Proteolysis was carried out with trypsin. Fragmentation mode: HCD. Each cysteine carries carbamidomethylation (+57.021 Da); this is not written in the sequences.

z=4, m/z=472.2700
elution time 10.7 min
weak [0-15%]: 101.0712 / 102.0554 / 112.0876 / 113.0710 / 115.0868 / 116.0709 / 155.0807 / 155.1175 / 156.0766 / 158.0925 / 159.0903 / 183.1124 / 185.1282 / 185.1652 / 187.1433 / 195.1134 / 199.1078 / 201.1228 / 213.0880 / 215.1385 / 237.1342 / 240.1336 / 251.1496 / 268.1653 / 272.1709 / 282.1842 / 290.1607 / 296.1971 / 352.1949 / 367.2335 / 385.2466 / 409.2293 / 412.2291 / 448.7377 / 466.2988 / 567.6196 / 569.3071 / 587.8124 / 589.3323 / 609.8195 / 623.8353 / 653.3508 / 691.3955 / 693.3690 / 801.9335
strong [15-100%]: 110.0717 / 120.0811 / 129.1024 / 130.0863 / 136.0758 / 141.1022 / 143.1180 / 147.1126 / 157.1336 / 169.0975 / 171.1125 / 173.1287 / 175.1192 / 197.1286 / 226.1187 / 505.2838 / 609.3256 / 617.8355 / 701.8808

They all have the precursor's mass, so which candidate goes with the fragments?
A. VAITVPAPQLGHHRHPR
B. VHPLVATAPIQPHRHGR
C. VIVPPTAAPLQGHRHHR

Choice A (VAITVPAPQLGHHRHPR).

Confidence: almost certain
Ions assigned: Imm-Q 101.07; Imm-H 110.07; Imm-R-NH3 112.09; int PA-CO 141.10; a2 143.12; int AI-CO 157.13; y1-NH3 158.09; int PA 169.10; b2 171.11; int TV-CO 173.13; y1 175.12; int TV-H2O 183.11; int AI 185.13; int IT-CO 187.14; int VP 197.13; int TV 201.12; int IT 215.14; int PQ 226.12; int VPA 268.17; y2 272.17; b4-H2O 367.23; b4 385.25; y3 409.23; y10^3 412.23; y7^2 448.74; b5-H2O 466.30; y8^2 505.28; y9^2 569.31; y10-NH3^2 609.33; y10^2 617.84; y11^2 653.35; y12-NH3^2 693.37; y12^2 701.88; y14^2 801.93